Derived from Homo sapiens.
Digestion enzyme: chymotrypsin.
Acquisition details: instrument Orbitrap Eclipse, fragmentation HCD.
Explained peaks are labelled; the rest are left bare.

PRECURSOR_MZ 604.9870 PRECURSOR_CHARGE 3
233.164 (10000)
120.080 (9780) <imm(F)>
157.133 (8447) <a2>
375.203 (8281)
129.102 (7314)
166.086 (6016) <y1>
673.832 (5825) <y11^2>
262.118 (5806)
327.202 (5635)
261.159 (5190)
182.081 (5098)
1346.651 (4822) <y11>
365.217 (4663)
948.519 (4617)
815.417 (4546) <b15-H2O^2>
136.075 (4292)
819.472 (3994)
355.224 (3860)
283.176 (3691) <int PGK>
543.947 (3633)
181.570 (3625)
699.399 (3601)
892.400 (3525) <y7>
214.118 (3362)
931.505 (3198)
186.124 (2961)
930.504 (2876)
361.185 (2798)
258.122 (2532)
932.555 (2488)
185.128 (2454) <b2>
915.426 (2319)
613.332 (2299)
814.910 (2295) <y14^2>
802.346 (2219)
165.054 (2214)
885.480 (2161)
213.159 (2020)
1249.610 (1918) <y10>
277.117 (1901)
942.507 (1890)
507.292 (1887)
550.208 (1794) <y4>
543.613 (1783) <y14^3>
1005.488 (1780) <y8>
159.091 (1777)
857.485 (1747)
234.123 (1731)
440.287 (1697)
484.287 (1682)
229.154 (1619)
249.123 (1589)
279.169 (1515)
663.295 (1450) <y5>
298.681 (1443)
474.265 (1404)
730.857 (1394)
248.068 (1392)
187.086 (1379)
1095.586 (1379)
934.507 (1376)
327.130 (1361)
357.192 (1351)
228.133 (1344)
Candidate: ALPGKPPFLTQLHSC[+57.0215]F
Posterior probability: 0.99
Formula: C85H129N21O21S
Precursor mass error: -0.1 ppm
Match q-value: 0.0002
Neutral mass: 1811.939 Da
Residues whose order the peaks leave open: A1-L2, P3-K5, P7-F8, T10-Q11, H13-C15